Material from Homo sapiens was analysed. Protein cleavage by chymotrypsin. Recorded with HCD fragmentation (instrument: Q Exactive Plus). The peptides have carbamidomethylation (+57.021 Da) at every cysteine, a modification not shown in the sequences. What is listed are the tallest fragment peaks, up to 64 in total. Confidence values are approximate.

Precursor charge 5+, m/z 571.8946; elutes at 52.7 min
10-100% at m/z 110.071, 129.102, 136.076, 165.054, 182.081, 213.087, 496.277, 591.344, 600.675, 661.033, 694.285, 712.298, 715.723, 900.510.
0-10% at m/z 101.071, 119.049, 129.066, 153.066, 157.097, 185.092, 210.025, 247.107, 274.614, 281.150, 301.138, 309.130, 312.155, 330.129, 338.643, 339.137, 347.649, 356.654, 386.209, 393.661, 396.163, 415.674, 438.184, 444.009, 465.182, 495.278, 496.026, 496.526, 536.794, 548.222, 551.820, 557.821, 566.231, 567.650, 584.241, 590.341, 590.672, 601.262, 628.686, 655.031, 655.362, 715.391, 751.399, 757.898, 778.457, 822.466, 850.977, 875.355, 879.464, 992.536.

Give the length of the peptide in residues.
Residue count: 26.

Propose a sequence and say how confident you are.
{"GNHSSTQYPDVNHAKVKLQGKEVGVY": "almost certain"}

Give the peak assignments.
{"101.071": "imm Q", "110.071": "imm H", "129.102": "int(VG-CO)", "136.076": "imm Y", "157.097": "int(VG)", "182.081": "y1", "185.092": "int(PD-CO)", "213.087": "int(PD)", "281.150": "y2", "309.130": "b3", "312.155": "int(PDV)", "347.649": "b7-H2O^2", "356.654": "b7^2", "396.163": "b4", "438.184": "b8^2", "465.182": "b5-H2O", "551.820": "y10-H2O^2", "566.231": "b6-H2O", "584.241": "b6", "590.341": "y16^3", "590.672": "y16^3 iso1", "628.686": "y17^3", "661.033": "y18^3", "694.285": "b7-H2O", "712.298": "b7", "715.391": "y19^3", "715.723": "y19^3 iso1", "751.399": "y7", "778.457": "y14^2", "875.355": "b8", "879.464": "y8", "992.536": "y9"}